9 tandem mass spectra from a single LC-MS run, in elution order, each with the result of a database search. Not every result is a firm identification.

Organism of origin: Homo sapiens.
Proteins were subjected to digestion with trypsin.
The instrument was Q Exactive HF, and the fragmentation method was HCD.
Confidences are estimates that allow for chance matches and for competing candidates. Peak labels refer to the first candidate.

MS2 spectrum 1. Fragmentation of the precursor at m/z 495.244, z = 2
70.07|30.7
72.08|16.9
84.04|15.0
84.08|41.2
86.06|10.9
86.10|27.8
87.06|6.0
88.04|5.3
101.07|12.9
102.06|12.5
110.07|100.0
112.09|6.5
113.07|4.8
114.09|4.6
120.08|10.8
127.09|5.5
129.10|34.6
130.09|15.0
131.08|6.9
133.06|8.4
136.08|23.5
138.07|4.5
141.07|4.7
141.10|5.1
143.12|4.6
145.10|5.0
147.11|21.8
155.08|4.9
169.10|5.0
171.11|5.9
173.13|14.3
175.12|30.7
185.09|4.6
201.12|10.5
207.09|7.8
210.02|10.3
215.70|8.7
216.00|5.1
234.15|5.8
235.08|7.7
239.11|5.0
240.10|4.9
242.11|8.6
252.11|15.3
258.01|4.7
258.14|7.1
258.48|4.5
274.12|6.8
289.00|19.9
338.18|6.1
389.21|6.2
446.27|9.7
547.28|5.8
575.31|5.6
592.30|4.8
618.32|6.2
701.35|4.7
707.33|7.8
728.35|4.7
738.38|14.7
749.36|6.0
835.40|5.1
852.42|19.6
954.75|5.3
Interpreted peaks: H immonium 110.07 | y1 175.12 | L/I immonium 86.10 | Y immonium 136.08 | y7 852.42 | b2 252.11 | E-H2O immonium 84.04 | y6 738.38 | E immonium 102.06 | y4 446.27 | b2-NH3 235.08 | R-NH3 immonium 112.09 | N immonium 87.06 | y5 575.31 | y7-NH3 835.40
Putative peptide: HNYEGTLR
Reliability: strong
Formula: C42H64N14O14 | Backbone bonds with an ion: 5 of 7

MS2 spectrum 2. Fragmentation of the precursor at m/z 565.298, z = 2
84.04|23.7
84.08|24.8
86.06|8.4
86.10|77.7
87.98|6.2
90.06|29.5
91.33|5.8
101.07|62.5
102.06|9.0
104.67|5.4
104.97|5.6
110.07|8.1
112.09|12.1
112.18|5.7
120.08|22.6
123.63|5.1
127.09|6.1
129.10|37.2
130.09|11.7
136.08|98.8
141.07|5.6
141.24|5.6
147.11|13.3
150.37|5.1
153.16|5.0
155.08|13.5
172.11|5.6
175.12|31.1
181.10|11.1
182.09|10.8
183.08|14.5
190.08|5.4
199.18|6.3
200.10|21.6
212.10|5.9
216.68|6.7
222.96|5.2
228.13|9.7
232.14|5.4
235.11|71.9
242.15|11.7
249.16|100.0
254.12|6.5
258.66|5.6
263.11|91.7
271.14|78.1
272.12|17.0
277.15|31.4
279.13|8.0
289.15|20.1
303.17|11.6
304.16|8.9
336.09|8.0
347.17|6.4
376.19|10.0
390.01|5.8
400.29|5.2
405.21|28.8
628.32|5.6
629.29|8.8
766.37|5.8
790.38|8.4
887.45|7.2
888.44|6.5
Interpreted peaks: none
Putative peptide: none found

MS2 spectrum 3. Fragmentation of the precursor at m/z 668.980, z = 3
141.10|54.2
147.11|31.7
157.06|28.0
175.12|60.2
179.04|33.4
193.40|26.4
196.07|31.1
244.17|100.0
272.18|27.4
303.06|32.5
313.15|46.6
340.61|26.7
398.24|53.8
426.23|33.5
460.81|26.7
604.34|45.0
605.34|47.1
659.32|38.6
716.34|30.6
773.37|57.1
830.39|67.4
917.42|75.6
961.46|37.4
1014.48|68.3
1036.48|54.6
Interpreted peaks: none
Putative peptide: unassigned

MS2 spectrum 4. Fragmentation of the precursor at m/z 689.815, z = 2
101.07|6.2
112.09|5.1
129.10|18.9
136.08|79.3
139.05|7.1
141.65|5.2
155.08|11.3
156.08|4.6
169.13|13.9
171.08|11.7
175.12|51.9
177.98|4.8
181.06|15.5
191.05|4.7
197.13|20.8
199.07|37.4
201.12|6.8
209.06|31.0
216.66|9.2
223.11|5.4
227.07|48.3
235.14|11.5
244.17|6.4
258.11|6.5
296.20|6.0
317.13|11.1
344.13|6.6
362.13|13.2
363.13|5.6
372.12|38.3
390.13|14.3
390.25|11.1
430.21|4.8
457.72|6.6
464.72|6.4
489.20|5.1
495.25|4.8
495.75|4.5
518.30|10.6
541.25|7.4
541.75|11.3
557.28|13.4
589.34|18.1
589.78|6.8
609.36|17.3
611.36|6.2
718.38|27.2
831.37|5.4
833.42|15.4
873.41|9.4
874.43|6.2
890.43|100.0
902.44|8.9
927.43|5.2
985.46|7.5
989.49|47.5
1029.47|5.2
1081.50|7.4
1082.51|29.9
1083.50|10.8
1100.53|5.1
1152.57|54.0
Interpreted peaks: none
Putative peptide: not identified

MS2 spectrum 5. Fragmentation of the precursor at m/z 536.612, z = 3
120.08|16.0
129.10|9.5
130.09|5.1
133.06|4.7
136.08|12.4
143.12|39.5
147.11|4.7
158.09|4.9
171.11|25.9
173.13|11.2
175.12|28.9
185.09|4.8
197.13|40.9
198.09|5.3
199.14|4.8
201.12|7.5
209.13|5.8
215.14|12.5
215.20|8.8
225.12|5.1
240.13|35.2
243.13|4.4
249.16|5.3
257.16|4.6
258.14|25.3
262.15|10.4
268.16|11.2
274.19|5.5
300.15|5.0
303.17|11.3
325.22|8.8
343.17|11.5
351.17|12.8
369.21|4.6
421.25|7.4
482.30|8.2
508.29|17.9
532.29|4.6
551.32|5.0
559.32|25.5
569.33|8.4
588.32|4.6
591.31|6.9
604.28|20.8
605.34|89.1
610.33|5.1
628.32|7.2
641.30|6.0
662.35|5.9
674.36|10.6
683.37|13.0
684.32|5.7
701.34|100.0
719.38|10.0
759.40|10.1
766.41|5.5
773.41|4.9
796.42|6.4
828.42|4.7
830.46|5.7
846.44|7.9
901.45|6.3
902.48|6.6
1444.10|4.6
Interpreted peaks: none
Putative peptide: none found

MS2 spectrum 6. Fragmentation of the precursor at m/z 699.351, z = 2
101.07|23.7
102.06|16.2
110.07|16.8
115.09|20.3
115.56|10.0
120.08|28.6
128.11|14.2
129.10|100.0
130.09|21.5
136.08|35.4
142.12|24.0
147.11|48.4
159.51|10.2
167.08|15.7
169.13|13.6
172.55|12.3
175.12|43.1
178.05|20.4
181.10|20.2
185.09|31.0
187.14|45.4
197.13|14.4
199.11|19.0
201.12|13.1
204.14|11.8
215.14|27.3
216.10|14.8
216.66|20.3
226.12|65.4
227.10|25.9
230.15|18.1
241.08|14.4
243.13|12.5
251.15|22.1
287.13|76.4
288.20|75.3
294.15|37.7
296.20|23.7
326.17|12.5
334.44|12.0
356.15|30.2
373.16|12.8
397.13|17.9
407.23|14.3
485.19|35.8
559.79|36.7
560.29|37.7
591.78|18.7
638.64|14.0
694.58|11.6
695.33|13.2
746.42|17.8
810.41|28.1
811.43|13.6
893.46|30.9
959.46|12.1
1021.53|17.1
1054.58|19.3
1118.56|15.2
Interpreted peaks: none
Putative peptide: unidentified

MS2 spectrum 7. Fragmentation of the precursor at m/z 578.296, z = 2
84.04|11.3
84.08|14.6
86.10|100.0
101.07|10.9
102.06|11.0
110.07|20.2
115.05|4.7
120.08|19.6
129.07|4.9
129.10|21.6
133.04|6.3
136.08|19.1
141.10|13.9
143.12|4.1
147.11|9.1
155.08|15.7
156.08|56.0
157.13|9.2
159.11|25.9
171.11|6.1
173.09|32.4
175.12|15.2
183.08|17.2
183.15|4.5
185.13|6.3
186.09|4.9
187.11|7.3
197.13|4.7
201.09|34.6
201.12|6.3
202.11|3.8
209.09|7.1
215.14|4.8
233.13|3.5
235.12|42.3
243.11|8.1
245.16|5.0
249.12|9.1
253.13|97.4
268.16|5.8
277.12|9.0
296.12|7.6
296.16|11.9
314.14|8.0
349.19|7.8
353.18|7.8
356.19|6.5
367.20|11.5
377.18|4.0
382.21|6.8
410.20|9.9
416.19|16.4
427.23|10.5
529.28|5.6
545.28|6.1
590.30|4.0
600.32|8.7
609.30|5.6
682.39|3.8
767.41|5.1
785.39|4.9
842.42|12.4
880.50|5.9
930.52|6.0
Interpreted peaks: none
Putative peptide: not identified

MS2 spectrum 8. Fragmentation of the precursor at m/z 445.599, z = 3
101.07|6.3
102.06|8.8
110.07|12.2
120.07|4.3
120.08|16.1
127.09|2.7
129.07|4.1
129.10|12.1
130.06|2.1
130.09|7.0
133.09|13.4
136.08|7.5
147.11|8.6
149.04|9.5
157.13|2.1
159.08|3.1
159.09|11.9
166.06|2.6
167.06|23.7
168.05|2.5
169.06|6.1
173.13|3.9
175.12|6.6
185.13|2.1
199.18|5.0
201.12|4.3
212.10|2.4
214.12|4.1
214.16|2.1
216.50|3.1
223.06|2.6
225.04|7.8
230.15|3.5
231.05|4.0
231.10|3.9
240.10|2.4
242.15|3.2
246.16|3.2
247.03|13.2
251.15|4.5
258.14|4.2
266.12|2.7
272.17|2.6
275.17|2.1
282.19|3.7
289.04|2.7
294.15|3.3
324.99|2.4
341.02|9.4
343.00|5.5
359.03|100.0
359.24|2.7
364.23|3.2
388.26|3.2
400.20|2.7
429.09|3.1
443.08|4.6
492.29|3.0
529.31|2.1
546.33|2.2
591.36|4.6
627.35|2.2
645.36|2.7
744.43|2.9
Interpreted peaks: H immonium 110.07 | y1-H2O 129.10 | E immonium 102.06 | y1 147.11 | y1-NH3 130.09 | Q immonium 101.07 | a2 199.18 | b5 591.36 | y2-NH3 258.14 | y3 388.26 | b3 364.23 | b4 492.29 | y6 744.43 | y5 645.36 | y5-H2O 627.35 | y2 275.17
Putative peptide: LLHQVVEQLQK
Reliability: strong
Formula: C60H103N17O17 | Backbone bonds with an ion: 7 of 10

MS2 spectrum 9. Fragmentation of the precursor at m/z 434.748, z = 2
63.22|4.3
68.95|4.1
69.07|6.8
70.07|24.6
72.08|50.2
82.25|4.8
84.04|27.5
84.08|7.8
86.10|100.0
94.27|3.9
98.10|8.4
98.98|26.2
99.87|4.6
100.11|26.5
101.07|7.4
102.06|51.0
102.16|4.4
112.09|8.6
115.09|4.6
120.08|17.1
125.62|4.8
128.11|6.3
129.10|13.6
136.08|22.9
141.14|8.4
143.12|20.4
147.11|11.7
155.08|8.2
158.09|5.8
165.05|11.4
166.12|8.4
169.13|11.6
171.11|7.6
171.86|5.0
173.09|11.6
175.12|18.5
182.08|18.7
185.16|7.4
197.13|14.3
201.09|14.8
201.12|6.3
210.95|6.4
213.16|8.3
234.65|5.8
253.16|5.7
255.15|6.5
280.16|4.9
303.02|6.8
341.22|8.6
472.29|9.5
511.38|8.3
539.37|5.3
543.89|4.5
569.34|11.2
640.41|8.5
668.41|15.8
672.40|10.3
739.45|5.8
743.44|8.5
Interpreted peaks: L/I immonium 86.10 | a1 102.06 | V immonium 72.08 | E-H2O immonium 84.04 | y6 668.41 | b2 201.09 | y1-H2O 129.10 | y1 147.11 | a2 173.09 | y5 569.34 | K-NH3 immonium 84.08 | y7 739.45
Putative peptide: EAVATLHK
Reliability: weak